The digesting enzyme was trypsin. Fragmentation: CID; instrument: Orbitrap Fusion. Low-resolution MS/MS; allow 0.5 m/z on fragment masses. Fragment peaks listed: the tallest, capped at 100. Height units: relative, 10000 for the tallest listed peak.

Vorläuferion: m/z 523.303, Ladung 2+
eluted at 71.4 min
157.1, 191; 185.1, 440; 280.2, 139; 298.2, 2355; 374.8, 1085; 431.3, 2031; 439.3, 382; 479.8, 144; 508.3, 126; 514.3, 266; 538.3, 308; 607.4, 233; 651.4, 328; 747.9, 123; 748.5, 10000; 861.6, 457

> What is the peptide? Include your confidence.
SPIPLVYTR (prob. 0.99)

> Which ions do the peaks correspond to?
185.1: b2
280.2: b3-18
298.2: b3
374.8: y6^2+
431.3: y7^2+
439.3: y3
508.3: b5
514.3: parent-18^2+
538.3: y4
607.4: b6
651.4: y5
748.5: y6
861.6: y7